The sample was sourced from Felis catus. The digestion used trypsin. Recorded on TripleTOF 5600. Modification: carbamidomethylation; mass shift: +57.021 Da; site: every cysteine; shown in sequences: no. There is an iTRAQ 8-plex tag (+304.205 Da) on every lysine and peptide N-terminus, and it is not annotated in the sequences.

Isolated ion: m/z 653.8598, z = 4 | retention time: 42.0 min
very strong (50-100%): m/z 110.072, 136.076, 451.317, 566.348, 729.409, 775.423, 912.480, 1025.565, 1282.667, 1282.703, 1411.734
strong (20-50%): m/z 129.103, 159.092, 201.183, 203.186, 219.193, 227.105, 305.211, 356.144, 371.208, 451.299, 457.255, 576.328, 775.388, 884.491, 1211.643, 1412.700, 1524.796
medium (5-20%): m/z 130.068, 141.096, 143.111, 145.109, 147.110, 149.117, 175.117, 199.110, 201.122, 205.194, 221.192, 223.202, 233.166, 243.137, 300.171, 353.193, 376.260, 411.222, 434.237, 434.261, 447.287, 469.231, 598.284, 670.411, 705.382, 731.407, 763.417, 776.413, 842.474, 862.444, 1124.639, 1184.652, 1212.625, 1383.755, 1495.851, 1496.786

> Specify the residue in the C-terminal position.
Residue: lysine (K).

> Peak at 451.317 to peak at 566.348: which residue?
The difference is 115.031, which corresponds to aspartate (D), residue mass 115.027.

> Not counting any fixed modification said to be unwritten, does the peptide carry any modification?
No modifications to list.

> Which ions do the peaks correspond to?
- y1, 451.317
- y2, 566.348
- y3, 729.409
- b2, 447.287
- b3, 576.328
- b5, 775.423
- b6, 912.480
- b7, 1025.565
- b8, 1211.643
- b9, 1282.667
- b10, 1411.734
- b11, 1524.796
- y11-17^2, 842.474
- a6, 884.491
- internal-LW, 300.171
- internal-LWA, 371.208
- imm H, 110.072
- imm Y, 136.076
- imm W, 159.092
- tag ion, 305.211

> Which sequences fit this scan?
  AAEQAHLWAELVFLYDK (prob. 0.99)